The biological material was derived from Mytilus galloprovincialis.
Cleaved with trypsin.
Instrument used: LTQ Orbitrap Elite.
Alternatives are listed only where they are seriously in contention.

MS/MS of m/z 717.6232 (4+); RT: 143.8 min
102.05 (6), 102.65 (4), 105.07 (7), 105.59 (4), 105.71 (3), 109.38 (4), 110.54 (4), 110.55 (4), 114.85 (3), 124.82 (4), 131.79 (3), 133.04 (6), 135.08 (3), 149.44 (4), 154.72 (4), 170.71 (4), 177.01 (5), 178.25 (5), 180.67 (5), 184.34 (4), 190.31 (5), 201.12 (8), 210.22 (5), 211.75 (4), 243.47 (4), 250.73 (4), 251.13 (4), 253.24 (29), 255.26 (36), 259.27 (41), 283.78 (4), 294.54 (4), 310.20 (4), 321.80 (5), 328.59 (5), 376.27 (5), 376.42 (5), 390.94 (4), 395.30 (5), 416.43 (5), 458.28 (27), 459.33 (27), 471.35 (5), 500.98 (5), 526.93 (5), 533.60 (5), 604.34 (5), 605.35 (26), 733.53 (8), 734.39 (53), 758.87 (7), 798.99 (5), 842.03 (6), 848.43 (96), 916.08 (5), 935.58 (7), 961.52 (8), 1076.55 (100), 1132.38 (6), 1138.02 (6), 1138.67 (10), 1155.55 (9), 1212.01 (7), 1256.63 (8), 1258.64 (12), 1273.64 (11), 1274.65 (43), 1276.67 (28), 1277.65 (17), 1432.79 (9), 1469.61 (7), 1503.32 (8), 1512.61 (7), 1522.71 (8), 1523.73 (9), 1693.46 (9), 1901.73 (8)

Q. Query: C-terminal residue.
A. K (lysine).

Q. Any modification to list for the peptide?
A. Yep: a TMT 6/10/11-plex tag on the N-terminus, carbamidomethylation on C10, a TMT 6/10/11-plex tag on K17 and a TMT 6/10/11-plex tag on K18.

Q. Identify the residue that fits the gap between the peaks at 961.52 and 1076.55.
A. The gap comes to 115.03. The residue that fits is aspartate (D), residue mass 115.03.

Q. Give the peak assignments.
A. y1 +K[+229.1629] = 376.27 | y2 +K[+229.1629] = 733.53 | b2 +[+229.1629]-ID = 458.28 | b3 +F = 605.35 | b4 +E = 734.39 | b5 +N = 848.43 | b6 +I = 961.52 | b7 +D = 1076.55 | b9 +IS = 1276.67 | b9-18 = 1258.64 | int(IS) = 201.12 | imm(E) = 102.05 | imm(C(cam)) = 133.04

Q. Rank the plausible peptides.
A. {"[+229.1629]-IDFENIDISC[+57.0215]PNNEEDK[+229.1629]K[+229.1629]": "99%"}

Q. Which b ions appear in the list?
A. b2, b3, b4, b5, b6, b7 and b9.

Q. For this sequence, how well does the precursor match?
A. The error is +0.3 ppm, given a calculated m/z of 717.6230.